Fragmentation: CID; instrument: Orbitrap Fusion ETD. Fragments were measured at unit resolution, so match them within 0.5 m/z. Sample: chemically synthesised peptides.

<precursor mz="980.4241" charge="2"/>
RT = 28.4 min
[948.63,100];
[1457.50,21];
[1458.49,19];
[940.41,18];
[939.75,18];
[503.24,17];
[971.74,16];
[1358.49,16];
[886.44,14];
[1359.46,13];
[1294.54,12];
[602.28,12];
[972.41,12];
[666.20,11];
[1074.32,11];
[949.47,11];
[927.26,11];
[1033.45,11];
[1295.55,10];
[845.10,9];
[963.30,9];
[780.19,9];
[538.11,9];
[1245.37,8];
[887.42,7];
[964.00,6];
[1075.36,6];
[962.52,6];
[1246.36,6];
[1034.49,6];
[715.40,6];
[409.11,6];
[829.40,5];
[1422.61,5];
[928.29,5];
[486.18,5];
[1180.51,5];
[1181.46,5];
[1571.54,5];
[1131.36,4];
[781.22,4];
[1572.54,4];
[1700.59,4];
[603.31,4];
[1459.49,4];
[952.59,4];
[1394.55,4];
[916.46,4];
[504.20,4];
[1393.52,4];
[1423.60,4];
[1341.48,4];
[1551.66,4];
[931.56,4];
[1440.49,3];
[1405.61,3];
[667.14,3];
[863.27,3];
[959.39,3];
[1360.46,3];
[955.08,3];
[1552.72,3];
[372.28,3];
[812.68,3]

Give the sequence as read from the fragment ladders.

Precursor m/z = 980.4241, charge = 2+, neutral mass = 1958.834 Da.

y ions in order from the C-terminus, measured from water plus a proton (19.018):
y? 503.24: +484.22 = residues left unassigned
y? 602.28: +99.04 = V
y? 715.40: +113.12 = L/I
y? 829.40: +114.00 = N
y? 886.44: +57.04 = G
y? 1033.45: +147.01 = F
y? 1180.51: +147.06 = possibly F, or M(+15.99)
y? 1294.54: +114.03 = N
y? 1422.61: +128.07 = K/Q
y? 1551.66: +129.05 = E
Mass difference, last y ion to MH+: 408.18 = residues left unassigned

The b ladder begins at 1.007 (a proton) and is read from the N-terminus:
b? 409.11: +408.10 = residues left unassigned
b? 538.11: +129.00 = E
b? 666.20: +128.09 = K/Q
b? 780.19: +113.99 = N
b? 927.26: +147.07 = possibly F, or M(+15.99)
b? 1074.32: +147.06 = F
b? 1131.36: +57.04 = G
b? 1245.37: +114.01 = N
b? 1358.49: +113.12 = L/I
b? 1457.50: +99.01 = V
b? 1571.54: +114.04 = N
Gap from the last b ion to MH+ - H2O: 370.29 = residues left unassigned

From these steps alone: {408.10}E(K/Q)N{147.07}FGNLVN{370.29}. L is written for L/I.

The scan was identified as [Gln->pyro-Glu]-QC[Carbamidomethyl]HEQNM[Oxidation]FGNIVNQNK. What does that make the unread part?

408.10: [Gln->pyro-Glu]-QC[Carbamidomethyl]H, 408.122 by calculation
147.07: M[Oxidation], 147.035 by calculation
370.29: QNK, 370.196 by calculation
The peptide's calculated mass is 1958.836 Da.

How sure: very strong, 99%
Matched peaks:
409.11	b3
486.18	y4-17
503.24	y4
504.20	y4 isotope
538.11	b4
602.28	y5
603.31	y5 isotope
666.20	b5
667.14	b5 isotope
715.40	y6
780.19	b6
781.22	b6 isotope
829.40	y7
845.10	y14^2+
886.44	y8
887.42	y8 isotope
927.26	b7
928.29	b7 isotope
972.41	p-17^2+
1033.45	y9
1034.49	y9 isotope
1074.32	b8
1075.36	b8 isotope
1131.36	b9
1180.51	y10
1245.37	b10
1246.36	b10 isotope
1294.54	y11
1295.55	y11 isotope
1341.48	b11-17
1358.49	b11
1359.46	b11 isotope
1405.61	y12-17
1422.61	y12
1423.60	y12 isotope
1440.49	b12-17
1457.50	b12
1458.49	b12 isotope
1551.66	y13
1552.72	y13 isotope
1571.54	b13
1572.54	b13 isotope